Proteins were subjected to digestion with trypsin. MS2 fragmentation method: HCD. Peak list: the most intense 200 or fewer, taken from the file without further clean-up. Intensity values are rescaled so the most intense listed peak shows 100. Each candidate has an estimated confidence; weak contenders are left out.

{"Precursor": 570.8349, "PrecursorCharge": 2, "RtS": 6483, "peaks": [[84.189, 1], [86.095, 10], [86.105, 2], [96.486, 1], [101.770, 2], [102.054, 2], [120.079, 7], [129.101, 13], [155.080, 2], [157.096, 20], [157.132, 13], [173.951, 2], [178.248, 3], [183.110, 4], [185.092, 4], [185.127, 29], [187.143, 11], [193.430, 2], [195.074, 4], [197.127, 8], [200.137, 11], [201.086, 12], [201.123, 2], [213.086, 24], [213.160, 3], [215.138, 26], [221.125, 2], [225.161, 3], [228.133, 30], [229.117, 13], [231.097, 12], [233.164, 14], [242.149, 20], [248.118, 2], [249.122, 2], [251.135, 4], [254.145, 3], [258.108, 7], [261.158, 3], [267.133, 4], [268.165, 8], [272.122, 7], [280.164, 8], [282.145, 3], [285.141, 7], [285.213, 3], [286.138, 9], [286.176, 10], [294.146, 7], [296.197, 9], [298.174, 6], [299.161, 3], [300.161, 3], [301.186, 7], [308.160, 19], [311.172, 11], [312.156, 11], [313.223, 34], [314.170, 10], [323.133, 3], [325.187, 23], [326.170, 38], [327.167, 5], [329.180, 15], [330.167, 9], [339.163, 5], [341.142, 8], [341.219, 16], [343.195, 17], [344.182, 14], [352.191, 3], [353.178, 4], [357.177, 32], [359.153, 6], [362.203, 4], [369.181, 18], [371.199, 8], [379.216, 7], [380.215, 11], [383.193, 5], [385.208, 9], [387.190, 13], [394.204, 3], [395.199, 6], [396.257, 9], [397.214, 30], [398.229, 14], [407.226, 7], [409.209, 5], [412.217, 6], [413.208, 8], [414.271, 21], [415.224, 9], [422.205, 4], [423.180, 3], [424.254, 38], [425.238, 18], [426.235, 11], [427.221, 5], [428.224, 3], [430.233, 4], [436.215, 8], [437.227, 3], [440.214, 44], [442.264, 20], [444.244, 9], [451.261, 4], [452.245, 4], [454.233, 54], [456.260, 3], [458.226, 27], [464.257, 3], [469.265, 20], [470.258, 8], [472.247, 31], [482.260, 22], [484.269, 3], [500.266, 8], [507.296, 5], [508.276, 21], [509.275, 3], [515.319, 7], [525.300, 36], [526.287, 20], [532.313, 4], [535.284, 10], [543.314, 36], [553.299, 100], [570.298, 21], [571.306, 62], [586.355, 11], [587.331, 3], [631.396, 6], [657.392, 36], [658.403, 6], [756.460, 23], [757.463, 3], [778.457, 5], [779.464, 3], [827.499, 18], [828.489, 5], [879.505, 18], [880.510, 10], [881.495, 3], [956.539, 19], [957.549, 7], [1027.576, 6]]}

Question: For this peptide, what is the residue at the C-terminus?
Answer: It is lysine (K).

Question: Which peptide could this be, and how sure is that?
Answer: LAEAVAATLGPK, very strong

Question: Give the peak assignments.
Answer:
| m/z | ion |
|---|---|
| 86.10 | immonium L/I |
| 102.05 | immonium E |
| 129.10 | y1-H2O |
| 157.13 | a2 |
| 185.13 | b2 |
| 286.18 | a3 |
| 301.19 | y3 |
| 314.17 | b3 |
| 385.21 | b4 |
| 396.26 | y4-H2O |
| 414.27 | y4 |
| 470.26 | y10-NH3++ |
| 515.32 | y5 |
| 586.36 | y6 |
| 657.39 | y7 |
| 756.46 | y8 |
| 757.46 | y8 M+1 |
| 827.50 | y9 |
| 956.54 | y10 |
| 957.55 | y10 M+1 |
| 1027.58 | y11 |

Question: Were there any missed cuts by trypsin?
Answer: Missed sites: 0.

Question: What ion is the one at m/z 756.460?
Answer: The ion y8 gives the peak at m/z 756.460; it corresponds to the last 8 residues (VAATLGPK), charge 1+.

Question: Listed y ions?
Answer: y3, y4, y5, y6, y7, y8, y9, y10 and y11.